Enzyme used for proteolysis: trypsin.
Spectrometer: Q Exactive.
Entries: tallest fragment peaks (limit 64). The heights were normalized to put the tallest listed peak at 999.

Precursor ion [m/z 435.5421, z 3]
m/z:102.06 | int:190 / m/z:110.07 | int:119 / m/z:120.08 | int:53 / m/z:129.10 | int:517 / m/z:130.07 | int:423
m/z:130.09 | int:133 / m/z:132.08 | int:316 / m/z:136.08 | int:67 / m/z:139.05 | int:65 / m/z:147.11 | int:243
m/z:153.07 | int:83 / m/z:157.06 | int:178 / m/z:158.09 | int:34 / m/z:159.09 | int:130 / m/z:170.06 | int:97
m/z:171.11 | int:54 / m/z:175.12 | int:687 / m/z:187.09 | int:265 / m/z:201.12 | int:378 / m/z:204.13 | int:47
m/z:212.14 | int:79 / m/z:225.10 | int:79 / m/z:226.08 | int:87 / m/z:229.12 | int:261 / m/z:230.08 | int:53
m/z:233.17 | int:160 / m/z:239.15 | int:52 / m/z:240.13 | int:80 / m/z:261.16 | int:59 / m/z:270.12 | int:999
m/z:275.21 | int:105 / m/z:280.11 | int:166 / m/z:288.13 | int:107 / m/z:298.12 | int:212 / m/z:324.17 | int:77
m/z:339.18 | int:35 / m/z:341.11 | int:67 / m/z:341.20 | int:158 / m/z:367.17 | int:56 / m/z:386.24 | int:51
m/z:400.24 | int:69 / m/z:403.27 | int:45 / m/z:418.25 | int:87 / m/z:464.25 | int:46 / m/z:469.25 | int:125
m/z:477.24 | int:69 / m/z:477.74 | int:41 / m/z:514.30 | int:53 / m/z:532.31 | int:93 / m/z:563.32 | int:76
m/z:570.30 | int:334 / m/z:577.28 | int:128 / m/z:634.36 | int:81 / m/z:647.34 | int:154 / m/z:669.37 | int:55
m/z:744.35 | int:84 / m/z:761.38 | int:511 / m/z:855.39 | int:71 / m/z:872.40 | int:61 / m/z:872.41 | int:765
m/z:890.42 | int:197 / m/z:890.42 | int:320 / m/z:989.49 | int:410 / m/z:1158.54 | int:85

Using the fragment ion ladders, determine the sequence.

Neutral precursor mass: 1303.604 Da, from m/z 435.5421 at charge 3+.

The y ions, taken from the C-terminus, build up from water plus a proton (19.018):
y1 147.11: +128.09 = K
y2 275.21: +128.10 = K
y3 403.27: +128.06 = Q
y4 532.31: +129.04 = E
y5 647.34: +115.03 = D
y6 761.38: +114.04 = N
y7 890.42: +129.04 = E
y8 989.49: +99.07 = V
Going from the last y ion to the whole peptide (MH+): 315.12 = a gap that fits E + W (order open)

Reading, N- to C-terminus: <315.12>VENDEQKK (unresolved stretches are given as masses).

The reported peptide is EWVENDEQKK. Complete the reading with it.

Gap 315.12 -> EW (315.122)
Its calculated mass is 1303.604 Da, and the precursor gives 1303.604.

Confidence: very strong
Ions assigned: a1 = 102.06, y1-18 = 129.10, y1-17 = 130.09, y1 = 147.11, imm(W) = 159.09, y2 = 275.21, a2 = 288.13, b2-18 = 298.12, y5(2+) = 324.17, y3-17 = 386.24, y3 = 403.27, y4-18 = 514.30, y4 = 532.31, y5 = 647.34, y6-17 = 744.35, y6 = 761.38, y7-18 = 872.41, y7 = 890.42, y8 = 989.49, y9-17 = 1158.54